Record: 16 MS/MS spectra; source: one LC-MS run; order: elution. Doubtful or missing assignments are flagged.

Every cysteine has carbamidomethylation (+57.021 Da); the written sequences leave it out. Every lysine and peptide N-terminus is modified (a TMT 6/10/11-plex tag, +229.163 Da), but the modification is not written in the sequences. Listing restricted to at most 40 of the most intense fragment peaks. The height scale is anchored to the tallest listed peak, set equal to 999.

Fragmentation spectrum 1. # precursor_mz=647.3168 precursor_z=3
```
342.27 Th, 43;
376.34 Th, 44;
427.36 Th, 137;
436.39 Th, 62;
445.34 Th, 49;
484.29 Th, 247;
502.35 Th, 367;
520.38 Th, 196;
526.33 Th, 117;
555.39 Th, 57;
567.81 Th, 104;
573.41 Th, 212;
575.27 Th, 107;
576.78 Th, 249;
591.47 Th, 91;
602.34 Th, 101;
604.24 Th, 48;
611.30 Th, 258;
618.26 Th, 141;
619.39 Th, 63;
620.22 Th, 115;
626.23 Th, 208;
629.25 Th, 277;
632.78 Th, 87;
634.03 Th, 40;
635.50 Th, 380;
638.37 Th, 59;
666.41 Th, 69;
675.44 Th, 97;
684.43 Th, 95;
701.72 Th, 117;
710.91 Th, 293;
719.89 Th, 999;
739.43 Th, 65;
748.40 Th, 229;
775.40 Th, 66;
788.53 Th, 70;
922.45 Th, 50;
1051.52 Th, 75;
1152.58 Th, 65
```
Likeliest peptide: unknown

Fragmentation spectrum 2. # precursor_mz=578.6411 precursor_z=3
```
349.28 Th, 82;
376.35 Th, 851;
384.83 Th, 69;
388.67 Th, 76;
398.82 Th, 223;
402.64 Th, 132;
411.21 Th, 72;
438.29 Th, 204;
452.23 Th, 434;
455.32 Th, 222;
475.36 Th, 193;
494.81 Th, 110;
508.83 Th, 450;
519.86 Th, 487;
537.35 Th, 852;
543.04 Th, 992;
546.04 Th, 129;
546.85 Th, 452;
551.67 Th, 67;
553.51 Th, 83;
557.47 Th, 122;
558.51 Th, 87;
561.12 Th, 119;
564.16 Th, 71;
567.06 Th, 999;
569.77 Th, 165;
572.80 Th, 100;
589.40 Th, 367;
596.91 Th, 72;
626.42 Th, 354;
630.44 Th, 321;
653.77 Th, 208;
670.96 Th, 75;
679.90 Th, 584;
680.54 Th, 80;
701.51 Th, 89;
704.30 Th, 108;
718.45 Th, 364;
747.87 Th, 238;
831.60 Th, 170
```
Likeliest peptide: HCNM(diox)VLENVK
Confidence: 90%
Source protein: Small nuclear ribonucleoprotein Sm D2 (SNRPD2, P62316)
Fragment matches: 376.35 y1 | 475.36 y2 | 589.40 y3 | 718.45 y4 | 831.60 y5 | 402.64 b4++ | 452.23 b5++ | 508.83 b6++ | 630.44 b8++ | 679.90 b9++ | 670.96 b9-H2O++ | 572.80 p-H2O+++

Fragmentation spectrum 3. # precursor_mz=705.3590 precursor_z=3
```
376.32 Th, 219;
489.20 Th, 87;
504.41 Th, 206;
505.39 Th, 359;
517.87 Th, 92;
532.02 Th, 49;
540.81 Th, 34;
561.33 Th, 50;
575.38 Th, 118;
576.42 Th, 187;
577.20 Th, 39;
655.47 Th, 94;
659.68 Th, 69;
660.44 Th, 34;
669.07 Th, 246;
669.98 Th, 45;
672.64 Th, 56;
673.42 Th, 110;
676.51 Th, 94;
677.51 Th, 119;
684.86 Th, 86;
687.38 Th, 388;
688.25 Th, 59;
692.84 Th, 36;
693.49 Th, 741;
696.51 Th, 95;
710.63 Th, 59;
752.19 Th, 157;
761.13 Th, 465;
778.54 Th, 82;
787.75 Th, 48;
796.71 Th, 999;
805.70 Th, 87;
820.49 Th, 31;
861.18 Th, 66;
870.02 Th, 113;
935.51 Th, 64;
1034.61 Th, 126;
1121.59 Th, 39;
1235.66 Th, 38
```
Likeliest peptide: GPSYGEDVSNTTTAQ(deam)K
Confidence: 90%
Source protein: Protein PML (PML, P29590)
Fragment matches: 376.32 y1 | 505.39 y2 | 576.42 y3 | 677.51 y4 | 778.54 y5 | 540.81 y8++ | 820.49 b6 | 935.51 b7 | 1034.61 b8 | 517.87 b8++ | 1121.59 b9 | 561.33 b9++ | 1235.66 b10 | 669.07 b11++ | 805.70 b14++ | 870.02 b15++ | 532.02 y8-H2O++ | 673.42 b5-H2O | 710.63 b12-H2O++ | 761.13 b13-H2O++ | 796.71 b14-H2O++ | 861.18 b15-H2O++

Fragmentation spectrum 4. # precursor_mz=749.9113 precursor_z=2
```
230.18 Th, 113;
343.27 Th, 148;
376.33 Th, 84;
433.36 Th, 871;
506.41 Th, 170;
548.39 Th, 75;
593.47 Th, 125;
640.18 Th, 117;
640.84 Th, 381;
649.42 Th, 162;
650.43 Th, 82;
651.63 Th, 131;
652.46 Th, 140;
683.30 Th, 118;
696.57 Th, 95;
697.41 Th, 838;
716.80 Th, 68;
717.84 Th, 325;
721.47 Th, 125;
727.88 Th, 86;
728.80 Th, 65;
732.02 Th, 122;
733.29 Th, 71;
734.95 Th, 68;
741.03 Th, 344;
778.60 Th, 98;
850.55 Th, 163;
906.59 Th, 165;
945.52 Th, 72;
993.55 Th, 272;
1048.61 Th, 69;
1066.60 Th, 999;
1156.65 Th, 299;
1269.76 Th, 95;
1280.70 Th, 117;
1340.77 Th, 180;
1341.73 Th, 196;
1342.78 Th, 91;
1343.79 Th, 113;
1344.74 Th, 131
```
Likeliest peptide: LYSGAQ(deam)TDGK
Confidence: 99%
Source protein: Tyrosine-protein kinase ZAP-70 (ZAP70, P43403)
Fragment matches: 376.33 y1 | 433.36 y2 | 548.39 y3 | 649.42 y4 | 778.60 y5 | 906.59 y7 | 993.55 y8 | 1156.65 y9 | 343.27 b1 | 506.41 b2 | 593.47 b3 | 650.43 b4 | 721.47 b5 | 850.55 b6 | 1066.60 b8 | 1048.61 b8-H2O | 741.03 p-H2O++

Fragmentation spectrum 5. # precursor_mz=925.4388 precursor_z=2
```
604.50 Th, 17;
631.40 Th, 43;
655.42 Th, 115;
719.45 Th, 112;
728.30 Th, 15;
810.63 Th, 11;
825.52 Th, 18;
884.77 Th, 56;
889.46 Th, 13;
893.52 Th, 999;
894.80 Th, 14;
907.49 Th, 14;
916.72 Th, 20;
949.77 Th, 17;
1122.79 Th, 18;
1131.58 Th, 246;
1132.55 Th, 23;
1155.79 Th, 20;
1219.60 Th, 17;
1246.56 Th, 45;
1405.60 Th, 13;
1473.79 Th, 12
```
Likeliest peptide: M(ox)NIN(deam)GQWEGEVNGR
Confidence: 90%
Source protein: Crk-like protein (CRKL, P46109)
Fragment matches: 631.40 y6 | 1131.58 y10 | 1246.56 y11 | 719.45 b4 | 1219.60 b8 | 916.72 p-H2O++ | 1132.55 y10 iso1

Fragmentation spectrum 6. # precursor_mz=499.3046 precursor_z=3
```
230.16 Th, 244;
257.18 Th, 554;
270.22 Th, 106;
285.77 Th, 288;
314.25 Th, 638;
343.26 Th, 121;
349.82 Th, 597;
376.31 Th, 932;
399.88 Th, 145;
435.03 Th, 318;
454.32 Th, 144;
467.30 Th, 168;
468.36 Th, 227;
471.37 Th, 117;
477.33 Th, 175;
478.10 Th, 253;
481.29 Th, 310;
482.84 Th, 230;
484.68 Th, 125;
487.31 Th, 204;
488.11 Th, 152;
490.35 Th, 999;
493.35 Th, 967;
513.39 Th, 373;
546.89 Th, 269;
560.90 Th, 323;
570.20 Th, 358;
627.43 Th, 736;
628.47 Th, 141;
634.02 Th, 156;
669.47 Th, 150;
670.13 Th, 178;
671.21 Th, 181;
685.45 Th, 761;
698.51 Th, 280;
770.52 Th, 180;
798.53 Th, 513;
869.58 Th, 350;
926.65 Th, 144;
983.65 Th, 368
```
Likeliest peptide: PTSLGLAGGHK
Confidence: 99%
Source protein: Protein capicua homolog (CIC, Q96RK0)
Fragment matches: 376.31 y1 | 513.39 y2 | 257.18 y2++ | 570.20 y3 | 285.77 y3++ | 627.43 y4 | 314.25 y4++ | 698.51 y5 | 349.82 y5++ | 435.03 y7++ | 685.45 b5 | 343.26 b5++ | 798.53 b6 | 399.88 b6++ | 869.58 b7 | 926.65 b8 | 983.65 b9 | 560.90 b10++ | 487.31 a3 | 493.35 p-H2O+++

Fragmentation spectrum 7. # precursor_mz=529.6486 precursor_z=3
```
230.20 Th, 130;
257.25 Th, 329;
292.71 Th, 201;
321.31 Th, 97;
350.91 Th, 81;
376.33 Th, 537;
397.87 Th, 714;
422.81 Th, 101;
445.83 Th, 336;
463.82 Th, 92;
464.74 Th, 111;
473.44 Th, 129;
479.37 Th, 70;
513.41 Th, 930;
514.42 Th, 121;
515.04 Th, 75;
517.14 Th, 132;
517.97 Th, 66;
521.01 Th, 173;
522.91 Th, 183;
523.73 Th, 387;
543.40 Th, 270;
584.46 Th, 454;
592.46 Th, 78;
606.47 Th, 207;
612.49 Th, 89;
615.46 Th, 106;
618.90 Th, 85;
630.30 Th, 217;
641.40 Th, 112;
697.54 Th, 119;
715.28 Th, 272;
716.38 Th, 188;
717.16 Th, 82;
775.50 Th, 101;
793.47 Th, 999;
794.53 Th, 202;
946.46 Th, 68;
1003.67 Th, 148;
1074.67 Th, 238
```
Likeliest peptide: VVN(deam)SYPLAHK
Confidence: 95%
Source protein: Probable ATP-dependent RNA helicase DDX20 (DDX20, Q9UHI6)
Fragment matches: 376.33 y1 | 513.41 y2 | 257.25 y2++ | 584.46 y3 | 292.71 y3++ | 697.54 y4 | 397.87 y5++ | 479.37 y6++ | 522.91 y7++ | 543.40 b3 | 793.47 b5 | 445.83 b6++ | 1003.67 b7 | 1074.67 b8 | 606.47 b9++ | 612.49 b4-H2O | 775.50 b5-H2O | 630.30 b4 or y9++ | 523.73 p-H2O+++ | 514.42 y2 iso1

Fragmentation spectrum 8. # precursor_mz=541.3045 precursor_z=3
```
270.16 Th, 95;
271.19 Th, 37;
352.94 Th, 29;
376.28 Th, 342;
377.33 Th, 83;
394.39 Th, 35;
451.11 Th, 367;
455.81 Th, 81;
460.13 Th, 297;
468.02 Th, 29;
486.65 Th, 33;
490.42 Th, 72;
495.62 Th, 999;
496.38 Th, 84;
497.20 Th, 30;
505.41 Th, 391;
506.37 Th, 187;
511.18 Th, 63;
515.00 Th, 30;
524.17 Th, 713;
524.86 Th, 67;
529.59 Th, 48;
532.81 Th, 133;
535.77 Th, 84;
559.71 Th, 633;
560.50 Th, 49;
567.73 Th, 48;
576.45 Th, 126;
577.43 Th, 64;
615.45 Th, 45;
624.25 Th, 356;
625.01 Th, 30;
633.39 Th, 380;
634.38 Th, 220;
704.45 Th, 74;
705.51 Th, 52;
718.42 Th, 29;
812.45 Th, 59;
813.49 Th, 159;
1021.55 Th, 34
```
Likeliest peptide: ASGAAMSLAGAEK
Confidence: 99%
Source protein: Amino acid transporter heavy chain SLC3A2 (SLC3A2, P08195)
Fragment matches: 376.28 y1 | 505.41 y2 | 576.45 y3 | 633.39 y4 | 704.45 y5 | 352.94 y5++ | 718.42 b6 | 460.13 b8++ | 495.62 b9++ | 524.17 b10++ | 559.71 b11++ | 624.25 b12++ | 394.39 b7-H2O++ | 451.11 b8-H2O++ | 515.00 b10-H2O++ | 377.33 y1 iso1 | 577.43 y3 iso1

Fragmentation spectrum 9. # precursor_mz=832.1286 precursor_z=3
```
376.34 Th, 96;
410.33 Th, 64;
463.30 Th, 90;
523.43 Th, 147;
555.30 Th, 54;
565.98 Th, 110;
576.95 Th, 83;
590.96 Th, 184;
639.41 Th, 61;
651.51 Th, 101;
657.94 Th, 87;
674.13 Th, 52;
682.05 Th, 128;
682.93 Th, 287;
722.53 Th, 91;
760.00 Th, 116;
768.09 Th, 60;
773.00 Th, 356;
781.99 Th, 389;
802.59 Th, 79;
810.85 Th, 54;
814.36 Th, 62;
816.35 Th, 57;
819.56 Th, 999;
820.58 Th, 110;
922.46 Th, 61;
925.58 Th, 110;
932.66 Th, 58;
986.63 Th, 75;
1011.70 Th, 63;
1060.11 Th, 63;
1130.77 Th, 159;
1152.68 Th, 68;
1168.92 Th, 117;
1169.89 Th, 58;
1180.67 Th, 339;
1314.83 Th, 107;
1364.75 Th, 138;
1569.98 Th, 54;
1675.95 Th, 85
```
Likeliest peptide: SRPPEEPSAPSPTLPAQFK
Confidence: 99%
Source protein: Negative elongation factor A (NELFA, Q9H3P2)
Fragment matches: 376.34 y1 | 523.43 y2 | 651.51 y3 | 722.53 y4 | 819.56 y5 | 410.33 y5++ | 932.66 y6 | 1130.77 y8 | 565.98 y8++ | 1314.83 y10 | 657.94 y10++ | 1569.98 y13 | 1011.70 y17++ | 925.58 b6 | 463.30 b6++ | 555.30 b8++ | 1180.67 b9 | 590.96 b9++ | 1364.75 b11 | 682.93 b11++ | 781.99 b13++ | 1675.95 b14 | 922.46 b16++ | 986.63 b17++ | 1060.11 b18++ | 802.59 y5-NH3 | 674.13 b11-H2O++ | 773.00 b13-H2O++ | 1152.68 a9 | 820.58 y5 iso1

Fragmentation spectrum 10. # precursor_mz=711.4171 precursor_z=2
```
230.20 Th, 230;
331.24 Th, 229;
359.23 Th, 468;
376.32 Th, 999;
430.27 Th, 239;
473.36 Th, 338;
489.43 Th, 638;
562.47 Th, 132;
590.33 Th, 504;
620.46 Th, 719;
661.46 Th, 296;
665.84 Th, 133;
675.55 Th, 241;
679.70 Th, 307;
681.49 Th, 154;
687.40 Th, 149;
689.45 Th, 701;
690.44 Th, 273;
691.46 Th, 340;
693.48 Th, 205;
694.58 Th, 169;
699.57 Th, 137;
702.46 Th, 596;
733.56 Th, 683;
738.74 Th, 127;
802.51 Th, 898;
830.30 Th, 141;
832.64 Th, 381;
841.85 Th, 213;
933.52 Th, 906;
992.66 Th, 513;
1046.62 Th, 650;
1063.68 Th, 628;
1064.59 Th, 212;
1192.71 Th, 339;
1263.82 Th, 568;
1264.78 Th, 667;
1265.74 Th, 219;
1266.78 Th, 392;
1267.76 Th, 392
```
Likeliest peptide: Q(deam)ACVLMIK
Confidence: 99%
Source protein: Myosin-9 (MYH9, P35579)
Fragment matches: 376.32 y1 | 489.43 y2 | 620.46 y3 | 733.56 y4 | 832.64 y5 | 992.66 y6 | 1063.68 y7 | 359.23 b1 | 430.27 b2 | 590.33 b3 | 689.45 b4 | 802.51 b5 | 933.52 b6 | 1046.62 b7 | 331.24 a1 | 562.47 a3 | 661.46 a4 | 702.46 p-H2O++ | 690.44 b4 iso1 | 1064.59 y7 iso1

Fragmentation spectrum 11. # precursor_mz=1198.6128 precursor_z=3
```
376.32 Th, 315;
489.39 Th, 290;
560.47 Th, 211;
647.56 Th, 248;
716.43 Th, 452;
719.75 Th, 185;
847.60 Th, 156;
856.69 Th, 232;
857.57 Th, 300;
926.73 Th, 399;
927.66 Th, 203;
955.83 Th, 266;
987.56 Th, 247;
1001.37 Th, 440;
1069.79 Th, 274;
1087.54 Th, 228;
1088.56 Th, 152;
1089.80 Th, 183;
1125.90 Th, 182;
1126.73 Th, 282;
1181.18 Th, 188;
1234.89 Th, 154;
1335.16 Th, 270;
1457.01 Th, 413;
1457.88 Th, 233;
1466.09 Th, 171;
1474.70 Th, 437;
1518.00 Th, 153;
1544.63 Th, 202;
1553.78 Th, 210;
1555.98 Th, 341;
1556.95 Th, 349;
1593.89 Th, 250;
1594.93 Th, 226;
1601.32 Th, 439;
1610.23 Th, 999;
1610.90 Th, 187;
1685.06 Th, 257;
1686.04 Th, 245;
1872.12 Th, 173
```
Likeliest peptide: TVASQPISTQTLVEGENDEQSSTDQASAIK selected as M+1
Confidence: 55%
Also possible: TVASQPISTQTLVEGEN(deam)DEQSSTDQASAIK, 15%; TVASQPISTQTLVEGENDEQSSTDQ(deam)ASAIK, 10%; TVASQPISTQ(deam)TLVEGENDEQSSTDQASAIK, 5%
Source protein: E3 ubiquitin-protein ligase UBR4 (UBR4, Q5T4S7)
Fragment matches, taking the likeliest candidate: 376.32 y1 | 489.39 y2 | 560.47 y3 | 647.56 y4 | 1125.90 y19++ | 716.43 b5 | 1457.01 b12 | 1555.98 b13 | 1685.06 b14 | 926.73 y15++ or b7 | 1457.88 b12 iso1 | 1556.95 b13 iso1 | 1686.04 b14 iso1

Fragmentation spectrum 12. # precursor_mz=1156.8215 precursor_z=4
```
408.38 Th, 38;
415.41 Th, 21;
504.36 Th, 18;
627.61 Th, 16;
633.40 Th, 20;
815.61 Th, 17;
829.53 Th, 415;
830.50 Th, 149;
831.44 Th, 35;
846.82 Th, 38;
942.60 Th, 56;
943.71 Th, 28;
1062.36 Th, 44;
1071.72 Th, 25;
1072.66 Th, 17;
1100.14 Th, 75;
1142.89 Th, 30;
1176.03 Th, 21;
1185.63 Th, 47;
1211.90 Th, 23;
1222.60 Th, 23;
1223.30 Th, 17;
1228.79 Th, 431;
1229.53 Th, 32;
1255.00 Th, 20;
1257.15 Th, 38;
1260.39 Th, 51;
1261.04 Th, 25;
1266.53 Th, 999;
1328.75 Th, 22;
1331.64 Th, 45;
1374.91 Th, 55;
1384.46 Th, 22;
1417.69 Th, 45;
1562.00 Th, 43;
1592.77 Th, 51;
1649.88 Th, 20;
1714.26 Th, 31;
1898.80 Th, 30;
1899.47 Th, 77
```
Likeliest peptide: LKN(deam)GFPHPEPDCNPSEAASEESNSEIEQEIPVEQK
Confidence: 85%
Source protein: Nucleolar RNA helicase 2 (DDX21, Q9NR30)
Fragment matches: 504.36 y2 | 633.40 y3 | 829.53 y5 | 415.41 y5++ | 942.60 y6 | 1071.72 y7 | 1328.75 y9 | 815.61 b3 | 408.38 b3++ | 846.82 b11++ | 1898.80 b30++ | 1374.91 b21-H2O++ | 830.50 y5 iso1 | 943.71 y6 iso1 | 1072.66 y7 iso1

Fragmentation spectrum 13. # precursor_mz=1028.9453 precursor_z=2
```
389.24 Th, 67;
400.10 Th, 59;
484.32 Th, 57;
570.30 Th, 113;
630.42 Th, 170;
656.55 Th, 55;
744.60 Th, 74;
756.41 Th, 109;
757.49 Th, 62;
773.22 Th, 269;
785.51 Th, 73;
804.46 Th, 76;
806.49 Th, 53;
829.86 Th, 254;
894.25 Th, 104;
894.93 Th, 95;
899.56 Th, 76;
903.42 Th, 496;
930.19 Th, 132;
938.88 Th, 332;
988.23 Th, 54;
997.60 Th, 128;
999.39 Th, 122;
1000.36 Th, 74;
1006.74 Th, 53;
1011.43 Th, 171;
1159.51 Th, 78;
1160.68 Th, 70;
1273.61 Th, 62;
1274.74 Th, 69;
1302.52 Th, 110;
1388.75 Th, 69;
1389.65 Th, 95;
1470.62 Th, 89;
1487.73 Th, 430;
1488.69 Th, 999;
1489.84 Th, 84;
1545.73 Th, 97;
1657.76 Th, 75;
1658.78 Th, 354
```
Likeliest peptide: TDFYDQCNDVGLM(ox)AY
Confidence: 99%
Source protein: COP9 signalosome complex subunit 6 (COPS6, Q7L5N1)
Fragment matches: 400.10 y3 | 570.30 y5 | 756.41 b4 | 999.39 b6 | 1159.51 b7 | 1273.61 b8 | 1388.75 b9 | 1487.73 b10 | 1657.76 b12 | 1470.62 b10-NH3 | 757.49 b4 iso1 | 1000.36 b6 iso1 | 1160.68 b7 iso1

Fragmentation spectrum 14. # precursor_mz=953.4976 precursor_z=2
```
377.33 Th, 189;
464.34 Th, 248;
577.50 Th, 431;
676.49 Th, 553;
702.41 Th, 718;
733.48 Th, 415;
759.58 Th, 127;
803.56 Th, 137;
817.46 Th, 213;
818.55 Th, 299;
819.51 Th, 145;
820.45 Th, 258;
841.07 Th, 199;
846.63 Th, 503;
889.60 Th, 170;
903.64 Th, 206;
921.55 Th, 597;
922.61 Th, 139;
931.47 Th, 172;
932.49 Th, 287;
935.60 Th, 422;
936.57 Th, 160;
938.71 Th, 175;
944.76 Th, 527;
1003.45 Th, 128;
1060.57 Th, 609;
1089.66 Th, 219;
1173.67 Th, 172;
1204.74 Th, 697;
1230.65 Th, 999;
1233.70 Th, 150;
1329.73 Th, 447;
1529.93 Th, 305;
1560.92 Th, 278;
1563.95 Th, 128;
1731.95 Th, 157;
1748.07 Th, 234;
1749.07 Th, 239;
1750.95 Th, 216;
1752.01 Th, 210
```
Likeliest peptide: FSLVGIGGQ(deam)DLNEGNR
Confidence: 98%
Source protein: Plastin-2 (LCP1, P13796)
Fragment matches: 702.41 y6 | 817.46 y7 | 1003.45 y9 | 1060.57 y10 | 1173.67 y11 | 1230.65 y12 | 1329.73 y13 | 1529.93 y15 | 377.33 b1 | 464.34 b2 | 577.50 b3 | 676.49 b4 | 733.48 b5 | 846.63 b6 | 903.64 b7 | 1089.66 b9 | 1204.74 b10 | 1560.92 b13 | 1731.95 b15 | 818.55 a6 | 944.76 p-H2O++

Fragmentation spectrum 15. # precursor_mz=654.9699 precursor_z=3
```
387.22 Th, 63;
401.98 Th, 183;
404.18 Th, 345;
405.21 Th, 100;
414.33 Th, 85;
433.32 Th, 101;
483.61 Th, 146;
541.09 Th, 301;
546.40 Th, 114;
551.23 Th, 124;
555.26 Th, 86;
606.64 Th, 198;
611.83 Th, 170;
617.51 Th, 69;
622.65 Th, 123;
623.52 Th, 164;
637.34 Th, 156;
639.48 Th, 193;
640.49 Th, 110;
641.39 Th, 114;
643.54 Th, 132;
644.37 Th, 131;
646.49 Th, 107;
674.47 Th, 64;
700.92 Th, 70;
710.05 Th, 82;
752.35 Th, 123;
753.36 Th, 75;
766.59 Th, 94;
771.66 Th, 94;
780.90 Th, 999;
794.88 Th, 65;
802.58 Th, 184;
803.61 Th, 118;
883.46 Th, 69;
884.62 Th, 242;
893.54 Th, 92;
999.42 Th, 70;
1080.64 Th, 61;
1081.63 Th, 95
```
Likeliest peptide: IAPQYYDMSNFPQC
Confidence: 99%
Source protein: ATP-dependent RNA helicase DHX15 (DHX15, O43143)
Fragment matches: 404.18 y3 | 551.23 y4 | 752.35 y6 | 883.46 y7 | 414.33 b2 | 639.48 b4 | 802.58 b5 | 1080.64 b7 | 541.09 b7++ | 606.64 b8++ | 387.22 y3-NH3 | 405.21 y3 iso1 | 753.36 y6 iso1 | 803.61 b5 iso1

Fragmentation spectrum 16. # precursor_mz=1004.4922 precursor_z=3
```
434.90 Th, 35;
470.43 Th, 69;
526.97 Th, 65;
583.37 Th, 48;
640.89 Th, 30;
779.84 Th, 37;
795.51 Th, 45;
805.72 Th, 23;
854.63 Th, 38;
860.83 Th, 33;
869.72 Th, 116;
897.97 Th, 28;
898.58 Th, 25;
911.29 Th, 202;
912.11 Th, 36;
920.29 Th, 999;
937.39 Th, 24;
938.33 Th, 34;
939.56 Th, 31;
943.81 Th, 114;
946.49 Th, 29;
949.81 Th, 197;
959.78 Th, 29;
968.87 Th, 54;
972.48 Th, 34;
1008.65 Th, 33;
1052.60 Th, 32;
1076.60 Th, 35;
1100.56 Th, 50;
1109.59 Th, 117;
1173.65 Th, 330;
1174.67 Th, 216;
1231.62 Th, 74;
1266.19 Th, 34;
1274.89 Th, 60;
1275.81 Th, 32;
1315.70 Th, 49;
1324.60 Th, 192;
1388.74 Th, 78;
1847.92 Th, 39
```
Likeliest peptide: HEDEQALLDQNSQTPPPSPFSVQAF
Confidence: 90%
Source protein: E3 ubiquitin-protein ligase MYCBP2 (MYCBP2, O75592)
Fragment matches: 795.51 y7 | 1076.60 y10 | 1173.65 y11 | 434.90 b5++ | 470.43 b6++ | 1052.60 b7 | 526.97 b7++ | 640.89 b9++ | 805.72 b12++ | 869.72 b13++ | 920.29 b14++ | 968.87 b15++ | 1324.60 b22++ | 911.29 b14-H2O++ | 1174.67 y11 iso1

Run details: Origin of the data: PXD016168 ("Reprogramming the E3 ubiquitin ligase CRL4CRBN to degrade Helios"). The material is from Homo sapiens. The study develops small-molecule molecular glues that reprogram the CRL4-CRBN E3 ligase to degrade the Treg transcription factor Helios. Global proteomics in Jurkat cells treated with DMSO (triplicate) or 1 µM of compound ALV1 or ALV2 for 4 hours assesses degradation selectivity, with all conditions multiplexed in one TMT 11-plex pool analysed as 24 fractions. Conditions of this sample: run type: fraction series; strain: Jurkat; material: cells; health: T-cell acute lymphoblastic leukemia cell line; time: 4 hours; tmt channels: vehicle (DMSO) x3, ALV1 1 µM, ALV2 1 µM; fraction: 13. Proteins were subjected to digestion with trypsin. For these measurements the instrument was Orbitrap Fusion Lumos and fragmentation was done by CID. MS2 resolution: low (0.5 m/z tolerance).